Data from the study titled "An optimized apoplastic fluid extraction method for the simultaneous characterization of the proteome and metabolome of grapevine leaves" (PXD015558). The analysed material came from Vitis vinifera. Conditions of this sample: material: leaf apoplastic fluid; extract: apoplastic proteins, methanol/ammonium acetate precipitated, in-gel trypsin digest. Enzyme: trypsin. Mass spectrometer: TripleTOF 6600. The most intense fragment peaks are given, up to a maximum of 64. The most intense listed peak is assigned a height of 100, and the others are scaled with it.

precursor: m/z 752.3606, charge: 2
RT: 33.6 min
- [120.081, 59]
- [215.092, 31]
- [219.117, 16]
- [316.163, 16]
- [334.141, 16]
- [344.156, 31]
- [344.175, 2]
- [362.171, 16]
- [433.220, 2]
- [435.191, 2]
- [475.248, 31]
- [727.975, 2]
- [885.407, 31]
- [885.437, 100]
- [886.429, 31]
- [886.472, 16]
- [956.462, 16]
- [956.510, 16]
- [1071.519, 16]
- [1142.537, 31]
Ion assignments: 475.248 -> y5 | 885.437 -> y10 | 956.462 -> y11 | 1071.519 -> y12 | 1142.537 -> y13 | 362.171 -> b3 | 344.156 -> b3-H2O | 334.141 -> internal-FAD | 435.191 -> internal-TFAD | 120.081 -> immonium F | 886.429 -> y10+i
Putative IDs:
#1 [+42.0106]-ATFADAPAGNAAAGEK 0.90
Theoretical neutral mass: 1502.7001 Da; Precursor error: +4.3 ppm; Matched intensity: 72%; Bonds covered: 5 of 15; Protein: Cytochrome c domain-containing protein (VitviT2T_018815, A0ABY9D0M3); Taxon: Vitis vinifera; Measured neutral mass: 1502.707 Da; Residues whose order the peaks leave open: A1-F3, P7-A11, A12-K16